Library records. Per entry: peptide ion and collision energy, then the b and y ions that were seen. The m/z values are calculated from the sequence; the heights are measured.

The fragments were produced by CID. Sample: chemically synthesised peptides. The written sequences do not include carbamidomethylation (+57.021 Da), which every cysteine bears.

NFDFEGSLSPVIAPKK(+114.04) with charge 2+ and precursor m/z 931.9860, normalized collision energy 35
(261.156;2) (y1)
(377.146;4) (b3)
(389.251;13) (y2)
(486.303;74) (y3)
(524.214;12) (b4)
(533.835;4) (y9(2+))
(557.341;73) (y4)
(577.351;2) (y10(2+))
(653.257;16) (b5)
(670.425;23) (y5)
(710.278;8) (b6)
(743.917;14) (y13(2+))
(769.493;9) (y6)
(797.310;10) (b7)
(801.430;25) (y14(2+))
(866.546;100) (y7)
(874.965;31) (y15(2+))
(910.394;25) (b8)
(953.578;58) (y8)
(997.426;27) (b9)
(1066.662;19) (y9)
(1094.479;3) (b10)
(1153.694;12) (y10)
(1193.547;11) (b11)
(1210.715;36) (y11)
(1306.631;23) (b12)
(1339.758;16) (y12)
(1377.668;22) (b13)
(1486.826;5) (y13)
(1601.853;4) (y14)
(1602.816;4) (b15)

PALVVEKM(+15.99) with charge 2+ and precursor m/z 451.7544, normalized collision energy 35
(166.053;16) (y1)
(169.097;57) (b2)
(282.181;67) (b3)
(294.148;16) (y2)
(367.709;3) (y6(2+))
(381.250;52) (b4)
(423.191;30) (y3)
(480.318;18) (b5)
(522.259;100) (y4)
(609.361;15) (b6)
(621.328;80) (y5)
(734.412;86) (y6)
(737.456;22) (b7)
(805.449;18) (y7)

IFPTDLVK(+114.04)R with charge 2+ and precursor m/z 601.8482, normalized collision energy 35
(261.160;5) (b2)
(417.257;2) (y2)
(471.772;100) (y7(2+))
(516.325;2) (y3)
(545.306;5) (y8(2+))
(574.287;3) (b5)
(629.409;2) (y4)
(687.371;1) (b6)
(744.436;2) (y5)
(786.440;1) (b7)
(845.484;1) (y6)
(942.537;18) (y7)

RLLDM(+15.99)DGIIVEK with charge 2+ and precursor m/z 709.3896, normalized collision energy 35
(270.192;2) (b2)
(276.155;18) (y2)
(375.224;25) (y3)
(383.277;3) (b3)
(409.197;4) (b7(2+))
(465.739;7) (b8(2+))
(488.308;15) (y4)
(498.303;100) (b4)
(522.281;9) (b9(2+))
(571.816;6) (b10(2+))
(601.392;2) (y5)
(636.337;2) (b11(2+))
(645.339;7) (b5)
(658.413;71) (y6)
(760.366;55) (b6)
(773.440;4) (y7)
(817.387;9) (b7)
(920.476;54) (y8)
(930.471;51) (b8)
(1035.503;2) (y9)
(1043.555;48) (b9)
(1142.624;53) (b10)
(1148.587;1) (y10)
(1261.671;3) (y11)
(1271.666;28) (b11)

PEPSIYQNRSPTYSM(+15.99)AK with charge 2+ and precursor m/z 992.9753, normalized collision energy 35
(452.217;3) (y4)
(615.281;2) (y5)
(687.335;1) (b6)
(731.343;1) (y12(2+))
(810.886;2) (b14(2+))
(813.381;5) (y7)
(815.393;3) (b7)
(879.928;100) (y15(2+))
(884.404;3) (b15(2+))
(900.413;4) (y8)
(919.923;6) (b16(2+))
(929.436;13) (b8)
(944.449;3) (y16(2+))
(1056.514;1) (y9)
(1085.537;5) (b9)
(1170.557;3) (y10)
(1172.569;6) (b10)
(1298.616;2) (y11)
(1370.670;3) (b12)
(1461.679;6) (y12)
(1533.733;5) (b13)
(1620.765;2) (b14)

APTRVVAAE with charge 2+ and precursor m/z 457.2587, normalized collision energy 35
(148.060;52) (y1)
(169.097;5) (b2)
(213.627;2) (b4(2+))
(219.098;50) (y2)
(263.161;3) (b5(2+))
(270.145;3) (b3)
(290.135;36) (y3)
(312.695;11) (b6(2+))
(348.214;19) (b7(2+))
(373.214;2) (y7(2+))
(383.732;62) (b8(2+))
(389.203;9) (y4)
(421.740;40) (y8(2+))
(426.246;18) (b4)
(488.271;2) (y5)
(525.314;15) (b5)
(624.383;100) (b6)
(644.373;3) (y6)
(695.420;83) (b7)
(745.420;13) (y7)
(766.457;90) (b8)
(842.473;1) (y8)